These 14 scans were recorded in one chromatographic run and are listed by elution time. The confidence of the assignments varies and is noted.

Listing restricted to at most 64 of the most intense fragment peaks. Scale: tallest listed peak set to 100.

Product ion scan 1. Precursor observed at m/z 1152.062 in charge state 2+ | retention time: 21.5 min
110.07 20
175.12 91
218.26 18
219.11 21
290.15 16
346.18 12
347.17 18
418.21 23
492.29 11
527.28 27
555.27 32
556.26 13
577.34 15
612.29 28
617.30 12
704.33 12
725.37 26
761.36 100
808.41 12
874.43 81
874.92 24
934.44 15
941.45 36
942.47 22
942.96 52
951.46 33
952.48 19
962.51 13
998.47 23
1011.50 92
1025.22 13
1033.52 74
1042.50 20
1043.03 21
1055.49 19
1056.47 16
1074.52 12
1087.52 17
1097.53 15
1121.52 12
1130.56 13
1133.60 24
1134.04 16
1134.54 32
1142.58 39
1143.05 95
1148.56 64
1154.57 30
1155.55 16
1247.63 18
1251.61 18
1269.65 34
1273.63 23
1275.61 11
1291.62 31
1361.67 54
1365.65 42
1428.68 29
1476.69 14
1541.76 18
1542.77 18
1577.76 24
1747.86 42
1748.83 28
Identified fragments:
ion	m/z
y_1	175.12
y_3	347.17
y_6	617.30
y_7	704.33
y_8	761.36
y_9	874.43
y_10	1011.50
y_11	1148.56
y_12	1247.63
y_13	1361.67
y_14	1476.69
y_15	1577.76
y_17	1747.86
y_20(2+)	1042.50
b_2	219.11
b_3	290.15
b_4	418.21
b_5	555.27
b_6	612.29
b_7	725.37
b_9	941.45
b_10	1055.49
b_11	1154.57
b_12	1291.62
b_13	1428.68
b_14	1541.76
b_18(2+)	942.96
y_11-H2O	1130.56
y_20-H2O(2+)	1033.52
b_8-H2O	808.41
b_18-NH3(2+)	934.44
b_20-NH3(2+)	998.47
a_5	527.28
prec-NH3(2+)	1143.05
imm(H)	110.07
b_14+i	1542.77
Suggested sequence: AFAQHGLTDNVHHIGSAQAGDR via the M+1 peak
Estimated probability: 99%
Other contenders: none close
Modifications: none

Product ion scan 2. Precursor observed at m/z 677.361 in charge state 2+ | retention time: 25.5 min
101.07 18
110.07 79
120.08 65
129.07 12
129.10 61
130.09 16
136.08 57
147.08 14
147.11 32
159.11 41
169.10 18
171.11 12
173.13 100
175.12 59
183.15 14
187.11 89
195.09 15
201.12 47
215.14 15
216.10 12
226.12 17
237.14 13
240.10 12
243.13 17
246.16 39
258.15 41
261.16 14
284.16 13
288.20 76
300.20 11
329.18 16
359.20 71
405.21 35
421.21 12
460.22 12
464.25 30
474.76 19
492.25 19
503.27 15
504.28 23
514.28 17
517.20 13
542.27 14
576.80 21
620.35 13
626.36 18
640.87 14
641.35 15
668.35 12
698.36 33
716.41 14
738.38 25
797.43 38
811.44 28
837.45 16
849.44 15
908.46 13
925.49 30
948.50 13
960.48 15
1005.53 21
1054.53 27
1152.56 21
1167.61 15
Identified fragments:
ion	m/z
y_1	147.11
y_2	261.16
y_5	504.28
y_6	641.35
y_7	698.36
y_8	811.44
y_11(2+)	576.80
b_2	201.12
b_4	405.21
b_5	542.27
b_8	849.44
b_9	948.50
b_9(2+)	474.76
b_10	1005.53
b_10(2+)	503.27
y_1-H2O	129.10
y_1-NH3	130.09
a_2	173.13
a_5	514.28
prec-NH3(2+)	668.35
imm(H)	110.07
imm(F)	120.08
Suggested sequence: SLFGHLGHVGSNK via the M+1 peak
Estimated probability: 99%
Other contenders: none close
Modifications: none

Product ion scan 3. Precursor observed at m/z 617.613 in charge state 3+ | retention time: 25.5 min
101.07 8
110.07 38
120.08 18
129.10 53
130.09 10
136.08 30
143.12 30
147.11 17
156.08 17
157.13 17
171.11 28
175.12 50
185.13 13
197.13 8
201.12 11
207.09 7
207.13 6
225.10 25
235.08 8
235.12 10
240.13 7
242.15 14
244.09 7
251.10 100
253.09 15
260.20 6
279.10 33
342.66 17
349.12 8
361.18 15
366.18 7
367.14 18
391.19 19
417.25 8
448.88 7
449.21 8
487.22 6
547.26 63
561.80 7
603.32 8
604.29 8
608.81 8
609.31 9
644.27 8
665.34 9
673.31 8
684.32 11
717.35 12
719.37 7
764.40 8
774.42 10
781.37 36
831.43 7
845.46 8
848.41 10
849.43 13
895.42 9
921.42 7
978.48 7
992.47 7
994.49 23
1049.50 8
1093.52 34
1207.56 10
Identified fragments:
ion	m/z
y_1	175.12
y_3	361.18
y_4	547.26
y_5	684.32
y_5(2+)	342.66
y_6	781.37
y_6(2+)	391.19
y_7	895.42
y_9	1093.52
y_10	1207.56
y_10(2+)	604.29
y_12(3+)	487.22
b_2	279.10
b_5	644.27
a_2	251.10
int N[+0.9840]H-CO	225.10
int PH	235.12
int N[+0.9840]H	253.09
int LN[+0.9840]H	366.18
int N[+0.9840]HN	367.14
imm(H)	110.07
imm(Y)	136.08
Suggested sequence: DYLN[+0.9840]HNPTNPHWADR
Estimated probability: 75%
Other contenders: none close

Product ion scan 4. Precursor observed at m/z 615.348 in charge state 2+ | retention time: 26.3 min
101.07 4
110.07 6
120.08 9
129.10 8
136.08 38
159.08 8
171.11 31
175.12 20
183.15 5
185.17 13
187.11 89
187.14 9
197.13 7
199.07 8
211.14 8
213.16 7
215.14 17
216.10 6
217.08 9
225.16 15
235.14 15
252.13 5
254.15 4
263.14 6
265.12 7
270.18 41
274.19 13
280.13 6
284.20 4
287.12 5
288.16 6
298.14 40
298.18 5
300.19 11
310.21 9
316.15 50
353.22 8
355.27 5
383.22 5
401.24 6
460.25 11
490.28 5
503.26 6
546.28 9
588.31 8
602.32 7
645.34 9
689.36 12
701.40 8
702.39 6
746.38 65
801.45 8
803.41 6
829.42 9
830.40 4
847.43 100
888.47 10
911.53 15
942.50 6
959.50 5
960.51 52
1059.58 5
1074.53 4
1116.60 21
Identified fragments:
ion	m/z
y_1	175.12
y_5	602.32
y_6	689.36
y_7	746.38
y_8	847.43
y_9	960.51
y_10	1059.58
y_11	1116.60
b_2	171.11
b_3	270.18
b_10	942.50
y_8-H2O	829.42
y_8-NH3	830.40
imm(Q)	101.07
Suggested sequence: IGVLTGSQGEIR
Estimated probability: 99%
Other contenders: none close
Modifications: none

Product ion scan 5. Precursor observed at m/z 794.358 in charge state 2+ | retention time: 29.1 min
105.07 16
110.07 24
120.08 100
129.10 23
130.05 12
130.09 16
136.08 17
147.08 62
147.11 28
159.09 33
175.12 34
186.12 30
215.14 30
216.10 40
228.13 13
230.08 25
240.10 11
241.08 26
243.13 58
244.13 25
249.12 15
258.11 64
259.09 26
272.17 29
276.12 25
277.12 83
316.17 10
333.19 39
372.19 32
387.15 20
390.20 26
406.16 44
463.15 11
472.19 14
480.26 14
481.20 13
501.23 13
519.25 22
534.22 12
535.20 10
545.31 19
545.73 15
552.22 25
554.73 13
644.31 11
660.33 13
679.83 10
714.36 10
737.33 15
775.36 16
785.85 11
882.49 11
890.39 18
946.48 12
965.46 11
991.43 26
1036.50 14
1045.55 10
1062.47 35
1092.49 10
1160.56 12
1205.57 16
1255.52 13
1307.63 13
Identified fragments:
ion	m/z
y_1	147.11
y_2	333.19
y_3	480.26
y_5	714.36
y_7	965.46
y_8	1036.50
y_11(2+)	644.31
y_12(2+)	679.83
y_13(2+)	737.33
b_2	230.08
b_6	552.22
b_10(2+)	481.20
b_11(2+)	554.73
b_12	1255.52
y_1-H2O	129.10
y_1-NH3	130.09
y_2-NH3	316.17
b_10-H2O(2+)	472.19
b_11-H2O(2+)	545.73
prec-NH3(2+)	785.85
imm(H)	110.07
imm(F)	120.08
imm(W)	159.09
Suggested sequence: NN[+0.9840]AGGHANHSFFWK
Estimated probability: 85%
Other contenders: N[+0.9840]NAGGHANHSFFWK, probability 15%
Too few site-determining ions to place the modification firmly.
Modifications: deamidation on N2

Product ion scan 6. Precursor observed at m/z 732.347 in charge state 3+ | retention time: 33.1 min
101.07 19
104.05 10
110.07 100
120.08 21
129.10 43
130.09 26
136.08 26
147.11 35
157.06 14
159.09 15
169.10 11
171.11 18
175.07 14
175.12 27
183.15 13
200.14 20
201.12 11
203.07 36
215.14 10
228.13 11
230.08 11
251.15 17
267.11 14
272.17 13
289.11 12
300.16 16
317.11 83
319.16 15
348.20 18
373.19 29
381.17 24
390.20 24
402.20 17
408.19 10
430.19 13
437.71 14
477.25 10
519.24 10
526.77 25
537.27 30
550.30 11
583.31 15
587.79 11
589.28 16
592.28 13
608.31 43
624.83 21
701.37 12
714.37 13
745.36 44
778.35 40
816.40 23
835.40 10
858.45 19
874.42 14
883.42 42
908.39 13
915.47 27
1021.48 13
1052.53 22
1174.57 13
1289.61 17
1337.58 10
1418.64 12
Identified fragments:
ion	m/z
y_1	147.11
y_3	319.16
y_4	390.20
y_5	537.27
y_6	608.31
y_7	745.36
y_7(2+)	373.19
y_8	858.45
y_11	1174.57
y_11(2+)	587.79
y_12	1289.61
y_13	1418.64
y_14(2+)	778.35
y_16(2+)	883.42
b_2	203.07
b_3	317.11
b_4	430.19
b_12	1337.58
y_1-H2O	129.10
y_1-NH3	130.09
y_16-H2O(2+)	874.42
a_2	175.07
a_3	289.11
a_4	402.20
int NL-CO	200.14
int NL	228.13
int DN	230.08
int LH	251.15
int HE	267.11
int PLH	348.20
int PLHE	477.25
int PLHEN[+0.9840]	592.28
imm(Q)	101.07
imm(M)	104.05
imm(H)	110.07
imm(F)	120.08
Suggested sequence: SDNLPLHEN[+0.9840]GMQIHAFAGDK
Estimated probability: 99%
Other contenders: none close
Modifications: deamidation on N9

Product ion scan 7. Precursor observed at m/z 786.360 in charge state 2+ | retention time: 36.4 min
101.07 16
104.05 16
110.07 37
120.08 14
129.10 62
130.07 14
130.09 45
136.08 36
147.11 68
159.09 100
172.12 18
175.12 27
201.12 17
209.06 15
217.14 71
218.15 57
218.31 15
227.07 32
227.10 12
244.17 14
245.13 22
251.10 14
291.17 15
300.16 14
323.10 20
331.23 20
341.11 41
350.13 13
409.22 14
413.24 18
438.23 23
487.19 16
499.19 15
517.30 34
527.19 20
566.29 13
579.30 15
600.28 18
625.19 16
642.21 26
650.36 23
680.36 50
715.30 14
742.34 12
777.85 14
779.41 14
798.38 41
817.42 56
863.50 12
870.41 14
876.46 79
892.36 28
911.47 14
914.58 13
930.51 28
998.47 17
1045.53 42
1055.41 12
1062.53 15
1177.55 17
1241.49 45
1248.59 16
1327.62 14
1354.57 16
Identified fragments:
ion	m/z
y_1	147.11
y_2	218.15
y_3	331.23
y_5	517.30
y_6	680.36
y_7	817.42
y_7(2+)	409.22
y_8	930.51
y_9	1045.53
b_2	227.07
b_3	341.11
b_4	527.19
b_5	642.21
b_7	892.36
b_8	1055.41
b_10	1241.49
b_11	1354.57
y_1-H2O	129.10
y_1-NH3	130.09
y_2-NH3	201.12
b_2-H2O	209.06
b_3-H2O	323.10
b_5-NH3	625.19
a_4	499.19
prec-NH3(2+)	777.85
int GEI	300.16
int YGE	350.13
int HYGE	487.19
imm(H)	110.07
imm(Y)	136.08
imm(W)	159.09
Suggested sequence: EN[-17.0265]NWDLHYGEIAK
Estimated probability: 70%
Other contenders: none close

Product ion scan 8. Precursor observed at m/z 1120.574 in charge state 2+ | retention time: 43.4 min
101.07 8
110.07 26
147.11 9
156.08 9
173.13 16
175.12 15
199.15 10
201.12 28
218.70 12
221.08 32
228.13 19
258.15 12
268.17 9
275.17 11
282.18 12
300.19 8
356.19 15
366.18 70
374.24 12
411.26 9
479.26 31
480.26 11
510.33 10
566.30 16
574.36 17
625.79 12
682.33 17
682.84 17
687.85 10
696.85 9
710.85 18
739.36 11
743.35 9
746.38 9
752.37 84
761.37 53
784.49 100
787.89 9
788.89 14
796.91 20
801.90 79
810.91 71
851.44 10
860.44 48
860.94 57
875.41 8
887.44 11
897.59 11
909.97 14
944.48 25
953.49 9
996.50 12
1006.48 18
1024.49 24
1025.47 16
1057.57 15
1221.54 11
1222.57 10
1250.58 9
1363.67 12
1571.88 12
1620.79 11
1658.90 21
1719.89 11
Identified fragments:
ion	m/z
y_2	221.08
b_3	366.18
b_4	479.26
b_5	566.30
b_9	1024.49
b_11	1250.58
b_11(2+)	625.79
b_12	1363.67
b_12(2+)	682.33
b_13(2+)	710.85
b_14(2+)	761.37
b_15	1620.79
b_15(2+)	810.91
b_16(2+)	860.44
b_17(2+)	909.97
b_18(2+)	953.49
b_9-H2O	1006.48
b_14-H2O(2+)	752.37
b_15-H2O(2+)	801.90
b_16-H2O(2+)	851.44
b_18-H2O(2+)	944.48
a_2	201.12
a_9	996.50
int VV	199.15
int GTV	258.15
int TVV-H2O	282.18
int TVV	300.19
imm(H)	110.07
b_12(2+)+i	682.84
b_16(2+)+i	860.94
Suggested sequence: LDHISSFSHPEIGTVVVSLSD via the M+1 peak
Estimated probability: 99%
Other contenders: none close
Modifications: none

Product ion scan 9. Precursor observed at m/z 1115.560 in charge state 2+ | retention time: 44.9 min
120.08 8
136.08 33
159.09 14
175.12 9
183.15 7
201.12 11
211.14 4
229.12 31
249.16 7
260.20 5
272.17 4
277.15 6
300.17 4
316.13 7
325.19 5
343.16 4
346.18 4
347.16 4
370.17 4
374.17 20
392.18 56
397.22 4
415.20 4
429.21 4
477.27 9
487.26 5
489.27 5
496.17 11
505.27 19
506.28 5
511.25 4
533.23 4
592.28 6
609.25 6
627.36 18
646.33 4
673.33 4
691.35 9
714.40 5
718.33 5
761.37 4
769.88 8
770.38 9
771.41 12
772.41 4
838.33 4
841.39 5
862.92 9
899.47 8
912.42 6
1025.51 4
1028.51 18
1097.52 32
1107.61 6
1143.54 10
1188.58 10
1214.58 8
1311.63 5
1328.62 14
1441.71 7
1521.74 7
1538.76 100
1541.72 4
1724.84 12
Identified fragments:
ion	m/z
y_1	175.12
y_5	627.36
y_6	714.40
y_7	771.41
y_8	899.47
y_9	1028.51
y_10	1143.54
y_11	1214.58
y_12	1328.62
y_13	1441.71
y_14	1538.76
y_14(2+)	769.88
y_15	1724.84
y_15(2+)	862.92
b_2	229.12
b_3	392.18
b_4	505.27
b_5	691.35
y_14-NH3	1521.74
y_14-NH3(2+)	761.37
b_3-H2O	374.17
b_4-H2O	487.26
b_5-H2O	673.33
a_2	201.12
a_4	477.27
int PI-CO	183.15
int PI	211.14
int YL-CO	249.16
int YL	277.15
int LW	300.17
int PIN	325.19
int QGSP	370.17
int LWP	397.22
int PINAD	511.25
imm(Y)	136.08
imm(W)	159.09
y_14(2+)+i	770.38
Suggested sequence: EVYLWPINADEQGSPQQVR via the M+1 peak
Estimated probability: 99%
Other contenders: none close
Modifications: none

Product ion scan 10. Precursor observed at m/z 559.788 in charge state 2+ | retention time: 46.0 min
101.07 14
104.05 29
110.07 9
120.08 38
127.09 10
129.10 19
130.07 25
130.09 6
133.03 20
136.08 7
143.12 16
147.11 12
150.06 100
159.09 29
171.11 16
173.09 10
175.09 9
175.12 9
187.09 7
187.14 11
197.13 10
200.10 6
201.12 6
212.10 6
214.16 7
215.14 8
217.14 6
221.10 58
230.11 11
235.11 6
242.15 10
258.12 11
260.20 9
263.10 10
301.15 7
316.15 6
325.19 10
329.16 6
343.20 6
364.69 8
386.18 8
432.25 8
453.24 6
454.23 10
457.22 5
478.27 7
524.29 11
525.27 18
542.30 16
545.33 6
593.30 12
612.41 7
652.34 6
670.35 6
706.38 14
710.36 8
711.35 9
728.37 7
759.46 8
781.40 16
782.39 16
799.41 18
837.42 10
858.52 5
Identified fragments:
ion	m/z
y_1	150.06
y_2	221.10
b_2	242.15
b_3	343.20
b_5	542.30
b_6	728.37
b_7	799.41
b_3-H2O	325.19
b_4-H2O	453.24
b_4-NH3	454.23
b_5-H2O	524.29
b_5-NH3	525.27
b_6-H2O	710.36
b_6-NH3	711.35
b_7-H2O	781.40
a_1	101.07
a_2	214.16
int AV-CO	143.12
int AV	171.11
int LT-CO	187.14
int LT-H2O	197.13
int QA	200.10
int TQ-H2O	212.10
int LT	215.14
int TQ	230.11
int AW	258.12
int TQA	301.15
int AWA	329.16
int QAW	386.18
int QAWA	457.22
imm(M)	104.05
imm(W)	159.09
Suggested sequence: QLTQAWAVAM
Estimated probability: 99%
Other contenders: none close
Modifications: none

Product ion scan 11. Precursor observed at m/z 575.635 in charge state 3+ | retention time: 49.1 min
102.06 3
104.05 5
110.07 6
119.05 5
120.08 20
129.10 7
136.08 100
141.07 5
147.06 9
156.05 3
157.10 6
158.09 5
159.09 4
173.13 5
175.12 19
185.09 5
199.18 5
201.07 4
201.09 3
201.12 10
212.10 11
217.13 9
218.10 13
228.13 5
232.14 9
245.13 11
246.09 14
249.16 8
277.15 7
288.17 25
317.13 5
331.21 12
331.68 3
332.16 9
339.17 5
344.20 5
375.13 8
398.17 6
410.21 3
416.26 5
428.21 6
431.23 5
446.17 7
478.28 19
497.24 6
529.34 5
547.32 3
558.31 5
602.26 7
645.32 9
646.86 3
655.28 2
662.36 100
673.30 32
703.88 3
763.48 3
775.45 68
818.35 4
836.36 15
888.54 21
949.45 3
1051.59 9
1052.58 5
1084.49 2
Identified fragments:
ion	m/z
y_1	175.12
y_2	232.14
y_3	331.21
y_4	478.28
y_5(2+)	288.17
y_6	662.36
y_6(2+)	331.68
y_7	775.45
y_8	888.54
y_9	1051.59
b_2	246.09
b_3	317.13
b_4	446.17
b_7	673.30
b_8	836.36
b_9	949.45
y_1-NH3	158.09
y_5-NH3	558.31
b_7-H2O	655.28
b_8-H2O	818.35
a_2	218.10
int GV-CO	129.10
int GV	157.10
int IS-CO	173.13
int SP	185.09
int AE	201.09
int IS	201.12
int PF-CO	217.13
int AGV	228.13
int PF	245.13
int YL-CO	249.16
int YL	277.15
int SPF	332.16
int PFV	344.20
int C[+71.0371]AE	375.13
int SPFV	431.23
imm(E)	102.06
imm(F)	120.08
imm(Y)	136.08
Suggested sequence: AC[+71.0371]AEAGVYLISPFVGR via the M+1 peak
Estimated probability: 99%
Other contenders: none close
Modifications: propionamide on C2

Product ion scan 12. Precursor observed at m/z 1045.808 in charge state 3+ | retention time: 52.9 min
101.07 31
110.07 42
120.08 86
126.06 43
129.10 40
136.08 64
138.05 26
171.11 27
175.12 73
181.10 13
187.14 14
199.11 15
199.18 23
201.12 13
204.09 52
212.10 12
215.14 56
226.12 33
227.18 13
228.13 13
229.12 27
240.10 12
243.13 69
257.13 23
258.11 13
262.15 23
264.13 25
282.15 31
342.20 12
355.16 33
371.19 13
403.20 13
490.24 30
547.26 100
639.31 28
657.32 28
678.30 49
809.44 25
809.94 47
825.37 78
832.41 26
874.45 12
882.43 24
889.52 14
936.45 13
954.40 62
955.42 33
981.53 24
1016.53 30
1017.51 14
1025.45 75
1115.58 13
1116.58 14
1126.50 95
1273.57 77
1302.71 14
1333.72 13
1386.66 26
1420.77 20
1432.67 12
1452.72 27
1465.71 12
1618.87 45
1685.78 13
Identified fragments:
ion	m/z
y_1	175.12
y_3	403.20
y_4	490.24
y_5	547.26
y_6	678.30
y_7	825.37
y_8	954.40
y_9	1025.45
y_10	1126.50
y_11	1273.57
y_12	1386.66
y_15	1685.78
b_2	243.13
b_3	371.19
b_6	657.32
b_8	882.43
b_6-H2O	639.31
a_2	215.14
int TP-CO	171.11
int TP-H2O	181.10
int TP	199.11
int PQ	226.12
int EQ-H2O	240.10
int QQ	257.13
int EQ	258.11
int PQE	355.16
imm(Q)	101.07
imm(F)	120.08
imm(Y)	136.08
Suggested sequence: IEQQGTPQEMYGSPTTLFTAEFMGSNNR via the M+1 peak
Estimated probability: 80%
Other contenders: IEQQGTPQ[+0.9840]EMYGSPTTLFTAEFMGSNNR, probability 20%
The 1 Da shift has two readings: isotope or deamidation.

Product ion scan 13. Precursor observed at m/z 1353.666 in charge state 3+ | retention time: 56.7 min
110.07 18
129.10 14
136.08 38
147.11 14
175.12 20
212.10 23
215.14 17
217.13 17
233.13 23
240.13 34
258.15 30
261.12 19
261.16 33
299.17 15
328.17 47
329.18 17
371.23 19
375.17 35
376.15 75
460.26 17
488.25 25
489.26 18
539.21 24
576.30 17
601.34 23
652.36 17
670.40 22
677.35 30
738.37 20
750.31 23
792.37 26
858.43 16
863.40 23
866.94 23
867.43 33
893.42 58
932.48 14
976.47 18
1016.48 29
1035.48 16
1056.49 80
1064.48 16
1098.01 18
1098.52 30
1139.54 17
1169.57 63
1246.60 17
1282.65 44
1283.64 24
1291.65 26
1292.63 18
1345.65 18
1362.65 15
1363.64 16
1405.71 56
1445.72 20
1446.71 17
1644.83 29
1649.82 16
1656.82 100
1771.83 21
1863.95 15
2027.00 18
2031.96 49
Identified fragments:
ion	m/z
y_1	147.11
y_2	261.16
y_4	489.26
y_5	576.30
y_6	677.35
y_7	792.37
y_8	893.42
y_9	1056.49
y_10	1169.57
y_11	1282.65
y_12	1445.72
y_14	1656.82
y_15	1771.83
y_17	2031.96
y_17(2+)	1016.48
y_18(2+)	1098.01
b_3	258.15
b_4	371.23
b_12	1291.65
b_13	1405.71
b_15	1649.82
b_17	1863.95
b_17(2+)	932.48
b_18	2027.00
y_1-H2O	129.10
b_3-H2O	240.13
b_7-NH3	652.36
b_16-H2O(2+)	866.94
b_16-NH3(2+)	867.43
int NP	212.10
int TL	215.14
int YP-CO	233.13
int YP	261.12
int IAN	299.17
int PNY	375.17
int PYD	376.15
int PNYL	488.25
int PNYLL	601.34
int PYDPNY	750.31
imm(H)	110.07
imm(Y)	136.08
y_18(2+)+i	1098.52
Suggested sequence: GSIIANLLQEHDNPFTLYPYDPNYLLYTDTSDINK via the M+1 peak
Estimated probability: 99%
Other contenders: none close
Modifications: none

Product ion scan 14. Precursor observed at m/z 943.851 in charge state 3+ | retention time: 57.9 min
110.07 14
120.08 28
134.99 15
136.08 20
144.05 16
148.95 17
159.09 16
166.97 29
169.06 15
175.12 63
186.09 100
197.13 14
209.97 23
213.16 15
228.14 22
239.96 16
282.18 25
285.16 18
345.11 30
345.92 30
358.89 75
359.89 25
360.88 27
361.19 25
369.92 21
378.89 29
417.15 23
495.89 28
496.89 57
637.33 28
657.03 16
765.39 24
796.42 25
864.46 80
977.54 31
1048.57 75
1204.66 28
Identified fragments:
ion	m/z
y_1	175.12
y_3	361.19
y_5	637.33
y_6	765.39
y_7	864.46
y_8	977.54
y_9	1048.57
y_11	1204.66
b_2	186.09
b_3	285.16
b_2-NH3	169.06
int VP	197.13
int QV	228.14
int PAL	282.18
imm(Y)	136.08
Suggested sequence: GQVPALLLDDGSLLTEGVAIVQYLADR via the M+3 peak
Estimated probability: 90%
Other contenders: none close
Modifications: none

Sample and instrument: Protease: trypsin. For these measurements the instrument was Q Exactive.